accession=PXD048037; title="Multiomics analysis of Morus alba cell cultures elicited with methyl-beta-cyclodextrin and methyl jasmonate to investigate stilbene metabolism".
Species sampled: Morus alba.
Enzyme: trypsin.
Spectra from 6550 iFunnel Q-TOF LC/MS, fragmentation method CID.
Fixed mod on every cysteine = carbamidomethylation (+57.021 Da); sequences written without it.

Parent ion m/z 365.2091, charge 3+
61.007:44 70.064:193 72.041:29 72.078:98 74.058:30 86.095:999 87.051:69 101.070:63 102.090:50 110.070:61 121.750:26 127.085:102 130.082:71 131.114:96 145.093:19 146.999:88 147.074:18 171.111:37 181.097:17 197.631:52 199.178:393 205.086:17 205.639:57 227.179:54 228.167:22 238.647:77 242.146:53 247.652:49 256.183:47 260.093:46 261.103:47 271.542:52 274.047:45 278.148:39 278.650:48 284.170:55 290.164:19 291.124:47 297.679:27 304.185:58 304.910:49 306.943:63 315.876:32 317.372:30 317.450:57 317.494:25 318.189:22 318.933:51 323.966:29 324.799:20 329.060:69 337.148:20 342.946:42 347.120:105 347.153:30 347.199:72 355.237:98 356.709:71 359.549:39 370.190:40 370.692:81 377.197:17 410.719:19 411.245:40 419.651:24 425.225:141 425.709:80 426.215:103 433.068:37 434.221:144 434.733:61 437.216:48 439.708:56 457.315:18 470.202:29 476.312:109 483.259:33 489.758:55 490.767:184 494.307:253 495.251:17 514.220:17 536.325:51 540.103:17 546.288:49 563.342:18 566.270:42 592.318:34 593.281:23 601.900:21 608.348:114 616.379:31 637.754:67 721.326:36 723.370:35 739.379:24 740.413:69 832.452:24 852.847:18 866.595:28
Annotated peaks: 284.170 (y2) | 494.307 (y4) | 247.652 (y4^2) | 608.348 (y5) | 739.379 (y6) | 434.221 (y7^2) | 490.767 (y8^2) | 227.179 (b2) | 355.237 (b3) | 425.709 (y7-17^2) | 199.178 (a2) | 70.064 (imm(P)) | 86.095 (imm(L/I)) | 101.070 (imm(Q)) | 110.070 (imm(H))
Ranking:
#1 LLQMNPIHK: probable
Theoretical neutral mass: 1092.6114 Da | Precursor mass error: -5.4 ppm | Explained intensity: 42% | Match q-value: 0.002 | Precursor neutral mass: 1092.605 Da